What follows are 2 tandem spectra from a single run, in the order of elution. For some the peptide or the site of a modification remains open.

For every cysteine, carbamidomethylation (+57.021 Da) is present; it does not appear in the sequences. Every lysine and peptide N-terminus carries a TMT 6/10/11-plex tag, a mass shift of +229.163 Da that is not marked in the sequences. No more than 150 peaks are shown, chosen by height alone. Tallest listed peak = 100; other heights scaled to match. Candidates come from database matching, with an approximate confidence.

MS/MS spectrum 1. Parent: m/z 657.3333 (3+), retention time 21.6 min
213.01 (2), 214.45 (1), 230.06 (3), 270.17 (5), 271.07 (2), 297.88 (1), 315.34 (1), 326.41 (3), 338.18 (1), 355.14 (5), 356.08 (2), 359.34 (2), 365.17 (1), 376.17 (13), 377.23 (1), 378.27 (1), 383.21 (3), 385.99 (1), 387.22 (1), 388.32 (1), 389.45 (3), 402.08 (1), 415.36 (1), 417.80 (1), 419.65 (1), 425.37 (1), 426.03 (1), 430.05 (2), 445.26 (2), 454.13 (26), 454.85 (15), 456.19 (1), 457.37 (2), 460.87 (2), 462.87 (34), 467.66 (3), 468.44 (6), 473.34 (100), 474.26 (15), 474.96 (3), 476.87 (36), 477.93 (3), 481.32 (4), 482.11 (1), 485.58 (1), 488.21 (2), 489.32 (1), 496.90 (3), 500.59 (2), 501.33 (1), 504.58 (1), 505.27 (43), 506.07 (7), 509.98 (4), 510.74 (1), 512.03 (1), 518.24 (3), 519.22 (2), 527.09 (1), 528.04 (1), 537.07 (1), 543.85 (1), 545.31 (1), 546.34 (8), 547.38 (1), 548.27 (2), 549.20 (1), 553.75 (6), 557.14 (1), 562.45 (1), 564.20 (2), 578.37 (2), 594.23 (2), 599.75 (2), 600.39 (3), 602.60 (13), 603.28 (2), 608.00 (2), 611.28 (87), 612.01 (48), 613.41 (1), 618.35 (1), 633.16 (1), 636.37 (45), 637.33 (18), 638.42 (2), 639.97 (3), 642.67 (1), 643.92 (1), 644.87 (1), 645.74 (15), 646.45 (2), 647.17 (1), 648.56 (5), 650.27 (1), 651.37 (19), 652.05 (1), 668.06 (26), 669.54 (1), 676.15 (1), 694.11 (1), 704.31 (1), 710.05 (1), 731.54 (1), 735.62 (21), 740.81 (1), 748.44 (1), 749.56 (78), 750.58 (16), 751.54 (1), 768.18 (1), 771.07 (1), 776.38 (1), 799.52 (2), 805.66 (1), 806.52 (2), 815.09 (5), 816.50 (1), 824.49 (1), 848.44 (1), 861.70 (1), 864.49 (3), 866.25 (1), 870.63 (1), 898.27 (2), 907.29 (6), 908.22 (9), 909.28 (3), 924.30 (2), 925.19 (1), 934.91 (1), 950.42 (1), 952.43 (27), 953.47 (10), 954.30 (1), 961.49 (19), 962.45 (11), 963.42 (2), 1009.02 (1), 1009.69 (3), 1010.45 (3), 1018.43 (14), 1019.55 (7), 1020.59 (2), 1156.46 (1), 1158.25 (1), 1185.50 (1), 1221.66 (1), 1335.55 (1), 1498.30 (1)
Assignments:
376.17: y1 +K
473.34: y2 +P
636.37: y3 +Y
864.49: y5 +DI
961.49: y6 +P
481.32: y6++
1018.43: y7 +G
509.98: y7++
806.52: y12++
952.43: b6
476.87: b6++
505.27: b7++ +G
553.75: b8++ +P
611.28: b9++ +D
668.06: b10++ +I
467.66: b6-H2O++
602.60: b9-H2O++ or b9-NH3++
749.56: y4 or b11++
651.37: prec-H2O+++
377.23: y1 M+1
474.26: y2 M+1
637.33: y3 M+1
953.47: b6 M+1
962.45: y6 M+1
1019.55: y7 M+1
Leading candidate: EACD[-18.0106]QHGPDIYPK [fair]; EACD[-18.0106]QHGPDLYPK [speculative]
The I/L forms fit the peaks equally well.

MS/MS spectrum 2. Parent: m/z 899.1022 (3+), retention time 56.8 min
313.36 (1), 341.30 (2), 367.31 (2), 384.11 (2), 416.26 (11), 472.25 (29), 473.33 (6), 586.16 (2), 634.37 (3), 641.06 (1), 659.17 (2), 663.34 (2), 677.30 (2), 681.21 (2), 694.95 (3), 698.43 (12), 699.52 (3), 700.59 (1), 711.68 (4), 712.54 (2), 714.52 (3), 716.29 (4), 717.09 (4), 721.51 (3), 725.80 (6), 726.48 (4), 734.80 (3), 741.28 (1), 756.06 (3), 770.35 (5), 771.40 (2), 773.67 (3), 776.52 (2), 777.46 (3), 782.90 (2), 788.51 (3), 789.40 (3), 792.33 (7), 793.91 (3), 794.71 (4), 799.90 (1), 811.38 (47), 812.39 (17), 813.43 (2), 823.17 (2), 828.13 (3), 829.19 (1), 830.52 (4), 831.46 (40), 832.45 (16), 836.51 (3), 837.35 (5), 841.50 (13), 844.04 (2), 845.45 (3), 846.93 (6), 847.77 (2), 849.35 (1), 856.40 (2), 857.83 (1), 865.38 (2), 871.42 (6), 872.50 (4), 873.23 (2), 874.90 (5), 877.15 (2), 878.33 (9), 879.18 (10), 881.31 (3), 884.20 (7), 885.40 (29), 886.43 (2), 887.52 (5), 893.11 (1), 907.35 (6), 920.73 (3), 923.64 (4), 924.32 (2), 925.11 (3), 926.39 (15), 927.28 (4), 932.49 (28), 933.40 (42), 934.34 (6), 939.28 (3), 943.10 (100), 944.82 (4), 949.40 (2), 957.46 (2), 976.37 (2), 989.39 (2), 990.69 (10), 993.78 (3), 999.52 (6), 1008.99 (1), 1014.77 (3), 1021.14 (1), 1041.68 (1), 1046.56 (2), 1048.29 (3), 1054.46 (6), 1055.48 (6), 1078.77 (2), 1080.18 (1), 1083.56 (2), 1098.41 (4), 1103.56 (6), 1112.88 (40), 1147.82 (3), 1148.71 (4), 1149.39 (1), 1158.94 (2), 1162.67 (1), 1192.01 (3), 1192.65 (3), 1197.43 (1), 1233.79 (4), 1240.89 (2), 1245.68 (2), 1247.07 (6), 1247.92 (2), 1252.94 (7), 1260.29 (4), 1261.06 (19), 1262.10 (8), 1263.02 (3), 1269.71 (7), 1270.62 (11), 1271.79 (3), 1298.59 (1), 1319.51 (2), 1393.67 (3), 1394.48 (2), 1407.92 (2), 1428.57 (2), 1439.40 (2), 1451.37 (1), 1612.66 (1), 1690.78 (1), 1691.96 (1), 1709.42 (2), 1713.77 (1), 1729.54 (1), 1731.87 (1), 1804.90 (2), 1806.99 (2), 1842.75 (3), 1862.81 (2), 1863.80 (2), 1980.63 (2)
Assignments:
472.25: y4
811.38: y7 +IPE
926.39: y8 +D
634.37: y11++ +FGD[+21.9819]
933.40: y16++
831.46: b3 +KED
416.26: b3++
788.51: b9++
885.40: b11++ +GD[+21.9819]
943.10: b12++ +D
999.52: b13++ +I
1112.88: b15++ +PE
1261.06: b18++ +APE
871.42: b4-NH3
698.43: b2-H2O or y6
990.69: y17++ or b13-H2O++
473.33: y4 M+1
812.39: y7 M+1
832.45: b3 M+1
872.50: b4-NH3 M+1
927.28: y8 M+1
Leading candidate: KEDGTFYEFGDDIPEAPER, carrying a sodium ion in place of a proton (+21.982 Da) at an undetermined site [good]

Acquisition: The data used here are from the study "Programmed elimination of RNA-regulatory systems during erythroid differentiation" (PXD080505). The study covers Homo sapiens and Mus musculus. Recorded for this sample: material: sorted blood reticulocytes; method: TMT multiplexed, SPS-MS3 with FAIMS; fraction: BPRP fraction 07. Protease used: trypsin. Note that fragmentation was by CID. Fragments were measured at unit resolution, so match them within 0.5 m/z.